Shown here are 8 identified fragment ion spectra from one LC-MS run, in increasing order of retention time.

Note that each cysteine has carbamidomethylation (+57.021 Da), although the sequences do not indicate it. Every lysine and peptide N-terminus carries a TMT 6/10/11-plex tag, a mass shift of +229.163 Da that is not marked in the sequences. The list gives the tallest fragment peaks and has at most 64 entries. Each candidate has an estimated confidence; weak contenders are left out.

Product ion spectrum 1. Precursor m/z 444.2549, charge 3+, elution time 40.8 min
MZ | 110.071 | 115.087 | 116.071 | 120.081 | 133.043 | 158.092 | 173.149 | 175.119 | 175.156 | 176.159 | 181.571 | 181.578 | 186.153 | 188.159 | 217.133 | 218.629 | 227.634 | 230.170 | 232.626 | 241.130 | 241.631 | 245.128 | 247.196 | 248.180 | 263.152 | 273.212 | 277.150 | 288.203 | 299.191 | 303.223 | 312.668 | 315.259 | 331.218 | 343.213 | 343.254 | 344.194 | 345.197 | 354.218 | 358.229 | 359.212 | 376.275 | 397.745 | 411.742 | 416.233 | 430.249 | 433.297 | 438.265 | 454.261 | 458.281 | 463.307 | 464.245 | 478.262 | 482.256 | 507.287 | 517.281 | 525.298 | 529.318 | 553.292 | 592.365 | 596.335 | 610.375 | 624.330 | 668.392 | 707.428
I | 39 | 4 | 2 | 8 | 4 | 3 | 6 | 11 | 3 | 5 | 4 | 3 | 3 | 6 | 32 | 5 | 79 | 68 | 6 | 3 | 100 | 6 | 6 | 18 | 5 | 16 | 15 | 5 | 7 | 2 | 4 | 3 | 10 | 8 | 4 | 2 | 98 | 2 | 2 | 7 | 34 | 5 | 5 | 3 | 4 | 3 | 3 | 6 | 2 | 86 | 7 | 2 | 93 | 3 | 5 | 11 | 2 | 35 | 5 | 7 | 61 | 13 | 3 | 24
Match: N[+0.9840]HAAPFSK
Confidence in the match: firm, 99%
Lower-ranked matches: -
Precursor mass error: -1.4 ppm
Fragment assignments: b2++ = 241.631, b1 = 345.197, b2 = 482.256, y2 = 463.307, cleaved tag = 230.170, y3 = 610.375, imm. H = 110.071, b3 = 553.292, y1 = 376.275, int. PF-CO = 217.133, y4 = 707.428, b3++ = 277.150, b4 = 624.330, a3 = 525.298, imm. F = 120.081, b2-H2O = 464.245, a4 = 596.335, a2 = 454.261, b2-H2O++ = 232.626, int. PF = 245.128, y3-H2O = 592.365, b4++ = 312.668, y4++ = 354.218

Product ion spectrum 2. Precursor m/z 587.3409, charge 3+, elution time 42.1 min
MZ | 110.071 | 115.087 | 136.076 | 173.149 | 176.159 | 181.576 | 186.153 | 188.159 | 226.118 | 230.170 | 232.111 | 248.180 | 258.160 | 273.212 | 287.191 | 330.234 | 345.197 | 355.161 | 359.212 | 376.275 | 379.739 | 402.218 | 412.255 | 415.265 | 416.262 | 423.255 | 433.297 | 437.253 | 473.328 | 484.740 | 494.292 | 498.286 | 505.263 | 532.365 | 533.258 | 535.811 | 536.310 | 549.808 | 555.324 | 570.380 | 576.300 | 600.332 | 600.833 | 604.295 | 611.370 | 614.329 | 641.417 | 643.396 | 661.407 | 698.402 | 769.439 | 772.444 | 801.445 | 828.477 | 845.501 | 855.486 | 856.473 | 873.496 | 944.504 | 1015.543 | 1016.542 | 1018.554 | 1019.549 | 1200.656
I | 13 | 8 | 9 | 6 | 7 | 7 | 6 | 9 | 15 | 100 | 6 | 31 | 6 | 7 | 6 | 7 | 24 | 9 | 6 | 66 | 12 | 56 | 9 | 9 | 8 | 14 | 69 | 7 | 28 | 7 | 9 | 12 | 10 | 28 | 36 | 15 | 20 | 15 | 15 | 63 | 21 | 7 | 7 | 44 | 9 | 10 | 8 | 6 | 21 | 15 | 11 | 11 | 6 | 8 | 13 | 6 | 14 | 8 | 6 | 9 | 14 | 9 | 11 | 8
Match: ERLSASPQEVGK as its M+1 isotope
Confidence in the match: good, 90%
Lower-ranked matches: -
Fragment assignments: cleaved tag = 230.170, y2 = 433.297, y1 = 376.275, y3 = 532.365, y4 = 661.407, b4-NH3 = 698.402, b8++ = 549.808, b6-NH3 = 856.473, a6 = 845.501, b2-NH3 = 498.286, b5-NH3 = 769.439, y5-NH3 = 772.444, b9++ = 614.329, b3-NH3 = 611.370, int. PQE = 355.161, b6 = 873.496, b6++ = 437.253, b1 = 359.212, y4-H2O = 643.396, b2++ = 258.160, b6-H2O = 855.486

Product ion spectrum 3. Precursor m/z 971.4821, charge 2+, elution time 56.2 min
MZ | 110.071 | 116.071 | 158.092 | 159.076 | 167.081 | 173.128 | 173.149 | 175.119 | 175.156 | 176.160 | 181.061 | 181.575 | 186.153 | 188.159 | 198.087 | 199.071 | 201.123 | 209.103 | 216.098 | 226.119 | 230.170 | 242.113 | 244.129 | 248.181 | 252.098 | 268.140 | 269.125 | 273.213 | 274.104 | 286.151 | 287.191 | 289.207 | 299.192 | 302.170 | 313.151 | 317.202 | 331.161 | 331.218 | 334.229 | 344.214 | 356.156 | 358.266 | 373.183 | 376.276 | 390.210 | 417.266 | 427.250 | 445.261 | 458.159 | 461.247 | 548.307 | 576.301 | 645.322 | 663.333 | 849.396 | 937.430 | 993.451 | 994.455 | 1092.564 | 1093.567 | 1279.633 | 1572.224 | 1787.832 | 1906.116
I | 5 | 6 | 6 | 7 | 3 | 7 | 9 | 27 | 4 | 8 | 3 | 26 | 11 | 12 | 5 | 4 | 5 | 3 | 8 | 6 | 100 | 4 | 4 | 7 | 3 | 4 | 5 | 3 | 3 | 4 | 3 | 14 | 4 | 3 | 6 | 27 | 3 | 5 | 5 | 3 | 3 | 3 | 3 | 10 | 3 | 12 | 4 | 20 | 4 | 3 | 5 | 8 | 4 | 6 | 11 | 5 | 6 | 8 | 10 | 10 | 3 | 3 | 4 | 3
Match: SQMSADSGVSLTSASQR as its M+1 isotope
Confidence in the match: firm, 99%
Lower-ranked matches: -
Fragment assignments: cleaved tag = 230.170, y1 = 175.119, b1 = 317.202, b2 = 445.261, a1 = 289.207, a2 = 417.266, b6 = 849.396, y11 iso1 = 1093.567, y11 = 1092.564, b8 iso1 = 994.455, b3 = 576.301, b8 = 993.451, b4 = 663.333, y1-NH3 = 158.092, int. SGV-H2O = 226.119, a3 = 548.307, b4-H2O = 645.322, y2-NH3 = 286.151, int. SGV = 244.129, b2-H2O = 427.250, y4 = 461.247, y3 = 390.210, int. SGVS = 331.161, int. SLT = 302.170, y3-NH3 = 373.183, int. SAD = 274.104

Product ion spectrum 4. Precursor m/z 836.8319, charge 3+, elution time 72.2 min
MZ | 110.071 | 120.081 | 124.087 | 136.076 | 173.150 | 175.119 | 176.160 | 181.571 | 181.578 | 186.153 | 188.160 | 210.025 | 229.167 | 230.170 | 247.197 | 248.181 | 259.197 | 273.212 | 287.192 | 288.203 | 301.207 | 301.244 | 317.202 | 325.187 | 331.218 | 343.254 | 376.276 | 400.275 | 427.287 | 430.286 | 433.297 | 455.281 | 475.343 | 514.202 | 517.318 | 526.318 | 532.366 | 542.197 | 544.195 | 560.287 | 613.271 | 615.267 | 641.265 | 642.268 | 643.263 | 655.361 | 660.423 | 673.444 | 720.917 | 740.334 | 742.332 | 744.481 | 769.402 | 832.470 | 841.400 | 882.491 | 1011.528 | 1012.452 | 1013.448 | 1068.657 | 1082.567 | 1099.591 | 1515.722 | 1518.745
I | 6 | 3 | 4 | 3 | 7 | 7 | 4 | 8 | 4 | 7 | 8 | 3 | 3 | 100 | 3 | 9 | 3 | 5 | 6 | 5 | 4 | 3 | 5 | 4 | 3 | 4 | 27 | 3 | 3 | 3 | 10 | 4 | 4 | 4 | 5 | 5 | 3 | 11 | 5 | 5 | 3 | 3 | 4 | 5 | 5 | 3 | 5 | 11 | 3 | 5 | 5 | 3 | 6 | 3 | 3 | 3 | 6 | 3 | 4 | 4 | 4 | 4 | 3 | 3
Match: GPAAENLEAKPVQAPTVK as its M+1 isotope
Confidence in the match: firm, 99%
Lower-ranked matches: -
Fragment assignments: cleaved tag = 230.170, y1 = 376.276, y4 = 673.444, b1 = 287.192, b6 = 769.402, b8 = 1011.528, b4 = 526.318, int. PVQ = 325.187, y2 = 475.343, b9 = 1082.567, b3 = 455.281, y8 = 1068.657, b5 = 655.361, y5 = 744.481, a3 = 427.287, a1 = 259.197, b7 = 882.491

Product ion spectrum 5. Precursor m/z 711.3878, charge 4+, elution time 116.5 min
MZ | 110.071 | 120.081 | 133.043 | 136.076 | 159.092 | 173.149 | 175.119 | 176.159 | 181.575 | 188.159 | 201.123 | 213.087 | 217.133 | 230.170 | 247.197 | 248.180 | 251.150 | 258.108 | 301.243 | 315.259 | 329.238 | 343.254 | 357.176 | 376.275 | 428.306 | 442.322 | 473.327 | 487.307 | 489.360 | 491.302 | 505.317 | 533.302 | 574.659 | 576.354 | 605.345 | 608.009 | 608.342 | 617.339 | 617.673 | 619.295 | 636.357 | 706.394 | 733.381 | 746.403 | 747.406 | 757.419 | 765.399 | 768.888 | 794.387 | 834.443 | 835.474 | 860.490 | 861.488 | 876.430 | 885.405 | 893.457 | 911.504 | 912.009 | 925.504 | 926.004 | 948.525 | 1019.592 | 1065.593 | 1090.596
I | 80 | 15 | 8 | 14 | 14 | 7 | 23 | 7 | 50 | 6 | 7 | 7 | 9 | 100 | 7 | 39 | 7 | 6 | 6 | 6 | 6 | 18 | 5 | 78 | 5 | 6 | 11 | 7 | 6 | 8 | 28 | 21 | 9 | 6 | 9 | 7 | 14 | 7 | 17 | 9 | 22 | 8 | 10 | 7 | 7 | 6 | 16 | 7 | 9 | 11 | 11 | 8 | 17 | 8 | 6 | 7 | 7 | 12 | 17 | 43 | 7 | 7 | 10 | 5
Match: KFTDDLRESVAEVQEMEK as its M+1 isotope
Confidence in the match: good, 90%
Lower-ranked matches: -
Fragment assignments: cleaved tag = 230.170, y1 = 376.275, b12++ iso1 = 926.004, y2 = 505.317, y3 = 636.357, b5++ = 533.302, b12+++ iso1 = 617.673, b12++ = 925.504, y4 = 765.399, imm. F = 120.081, b5 = 1065.593, y5-NH3 = 876.430, y5 = 893.457, y2-H2O = 487.307, b12+++ = 617.339, int. EVQ = 357.176

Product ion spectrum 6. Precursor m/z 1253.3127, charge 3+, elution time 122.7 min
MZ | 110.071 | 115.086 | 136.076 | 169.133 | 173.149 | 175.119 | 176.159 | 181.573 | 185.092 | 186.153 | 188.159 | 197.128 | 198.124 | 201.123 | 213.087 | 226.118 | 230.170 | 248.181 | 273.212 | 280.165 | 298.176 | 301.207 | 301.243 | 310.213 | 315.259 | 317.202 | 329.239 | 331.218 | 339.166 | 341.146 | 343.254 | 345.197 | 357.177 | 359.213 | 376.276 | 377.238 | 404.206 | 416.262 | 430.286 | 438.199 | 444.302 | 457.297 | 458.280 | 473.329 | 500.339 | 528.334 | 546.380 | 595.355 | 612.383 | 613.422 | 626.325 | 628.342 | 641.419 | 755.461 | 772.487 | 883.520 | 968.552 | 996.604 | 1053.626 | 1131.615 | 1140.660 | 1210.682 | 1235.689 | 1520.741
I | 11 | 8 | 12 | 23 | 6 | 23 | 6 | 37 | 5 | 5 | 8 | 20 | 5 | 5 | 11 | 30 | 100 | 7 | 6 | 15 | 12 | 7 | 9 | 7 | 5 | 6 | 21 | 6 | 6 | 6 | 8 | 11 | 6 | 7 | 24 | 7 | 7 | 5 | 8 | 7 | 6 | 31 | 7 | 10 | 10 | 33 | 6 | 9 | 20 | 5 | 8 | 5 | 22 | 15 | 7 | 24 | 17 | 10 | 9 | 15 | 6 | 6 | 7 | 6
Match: VQAINQLGSSPDPQPVTLYSGEDYPSTAPVIQR as its M+1 isotope
Confidence in the match: good, 90%
Lower-ranked matches: -
Fragment assignments: cleaved tag = 230.170, b3 = 528.334, b2 = 457.297, b6 = 883.520, y1 = 175.119, b4 = 641.419, b1 = 329.239, y5 = 612.383, y9 = 968.552, b5 = 755.461, y10 = 1131.615, int. PVT-H2O = 280.165, imm. Y = 136.076, int. PVT = 298.176, b7 = 996.604, a3 = 500.339, a1 = 301.243, y5-NH3 = 595.355, b8 = 1053.626, int. PVI = 310.213, int. PDPQ = 438.199, int. PSTA = 357.177, b9 = 1140.660, int. DPQ = 341.146, a4 = 613.422, y3 = 416.262

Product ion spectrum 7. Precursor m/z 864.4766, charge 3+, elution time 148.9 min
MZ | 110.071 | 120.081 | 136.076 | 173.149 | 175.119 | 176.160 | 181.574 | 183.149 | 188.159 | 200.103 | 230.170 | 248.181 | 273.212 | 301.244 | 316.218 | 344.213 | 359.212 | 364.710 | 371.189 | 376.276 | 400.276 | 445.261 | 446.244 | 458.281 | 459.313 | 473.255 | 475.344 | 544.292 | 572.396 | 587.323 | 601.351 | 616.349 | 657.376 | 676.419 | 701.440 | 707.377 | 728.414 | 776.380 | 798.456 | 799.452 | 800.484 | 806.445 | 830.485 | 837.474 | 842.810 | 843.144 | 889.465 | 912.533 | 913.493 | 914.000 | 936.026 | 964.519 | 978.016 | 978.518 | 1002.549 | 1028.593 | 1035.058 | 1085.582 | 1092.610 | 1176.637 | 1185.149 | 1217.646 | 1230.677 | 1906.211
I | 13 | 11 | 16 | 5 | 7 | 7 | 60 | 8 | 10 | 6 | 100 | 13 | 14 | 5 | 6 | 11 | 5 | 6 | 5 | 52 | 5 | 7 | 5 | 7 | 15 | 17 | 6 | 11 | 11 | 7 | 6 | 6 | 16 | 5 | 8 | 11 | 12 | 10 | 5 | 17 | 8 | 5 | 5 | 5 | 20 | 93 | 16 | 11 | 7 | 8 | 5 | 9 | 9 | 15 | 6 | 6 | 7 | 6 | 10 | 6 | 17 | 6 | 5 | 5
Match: NEALAALLRDGETLEELM[+15.9949]K as its M+1 isotope
Confidence in the match: firm, 99%
Lower-ranked matches: -
Fragment assignments: cleaved tag = 230.170, precursor-CH4SO+++ iso1 = 843.144, y1 = 376.276, precursor-CH4SO+++ = 842.810, b2 = 473.255, b6 = 799.452, b4 = 657.376, b16++ iso1 = 978.518, y2-CH4SO = 459.313, b5 = 728.414, b1 = 344.213, b7 = 912.533, y3-CH4SO = 572.396, b3 = 544.292, b16++ = 978.016, b15++ iso1 = 914.000, y4-CH4SO = 701.440, a2 = 445.261, b15++ = 913.493, a1 = 316.218, y9-CH4SO = 1230.677, y5-CH4SO = 830.485

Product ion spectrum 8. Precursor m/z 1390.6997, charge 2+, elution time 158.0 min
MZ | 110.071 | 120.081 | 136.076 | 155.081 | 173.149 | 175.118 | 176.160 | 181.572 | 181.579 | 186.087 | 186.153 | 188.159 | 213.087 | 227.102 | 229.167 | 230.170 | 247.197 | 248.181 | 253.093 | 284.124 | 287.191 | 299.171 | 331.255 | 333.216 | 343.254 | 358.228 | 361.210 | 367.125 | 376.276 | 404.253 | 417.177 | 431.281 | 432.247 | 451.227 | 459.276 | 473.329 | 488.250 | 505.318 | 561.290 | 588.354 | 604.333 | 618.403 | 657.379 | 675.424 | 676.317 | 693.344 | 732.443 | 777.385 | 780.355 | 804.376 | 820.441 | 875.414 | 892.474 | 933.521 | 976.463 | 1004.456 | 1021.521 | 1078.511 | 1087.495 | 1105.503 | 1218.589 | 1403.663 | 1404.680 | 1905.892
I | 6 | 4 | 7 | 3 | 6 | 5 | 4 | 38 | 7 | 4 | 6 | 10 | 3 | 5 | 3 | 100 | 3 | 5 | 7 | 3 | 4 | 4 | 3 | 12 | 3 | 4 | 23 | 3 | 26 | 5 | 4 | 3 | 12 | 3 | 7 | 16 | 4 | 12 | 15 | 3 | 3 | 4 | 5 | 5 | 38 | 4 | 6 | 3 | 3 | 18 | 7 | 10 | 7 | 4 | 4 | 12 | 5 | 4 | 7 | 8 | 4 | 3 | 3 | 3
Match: MAEDQAETIANLIEECGGLEK as its M+1 isotope
Confidence in the match: firm, 99%
Lower-ranked matches: -
Fragment assignments: cleaved tag = 230.170, b4 = 676.317, y1 = 376.276, b1 = 361.210, b5 = 804.376, b3 = 561.290, b7 = 1004.456, b2 = 432.247, y2 = 505.318, a1 = 333.216, b6 = 875.414, b8 = 1105.503, b8-H2O = 1087.495, y6 = 892.474, y5 = 732.443, y4 = 675.424, a2 = 404.253, y7 = 1021.521, y3 = 618.403, int. IAN = 299.171, b9 = 1218.589, a7 = 976.463, int. AN = 186.087, b11 = 1403.663

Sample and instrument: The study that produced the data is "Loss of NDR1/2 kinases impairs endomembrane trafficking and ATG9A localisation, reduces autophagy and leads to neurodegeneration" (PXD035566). Source organism: Mus musculus. Recorded for this sample: strain: C57BL/6J background; material: hippocampus; time: postnatal day 20; extract: total proteome (phospho-enrichment flow-through), high-pH reversed-phase fraction; tmt mix: 5 control and 5 Ndr1/2 double knockout hippocampi; fraction: high-pH fraction 4. Proteins were subjected to digestion with trypsin. Tandem mass spectra were obtained on Orbitrap Eclipse by means of HCD fragmentation.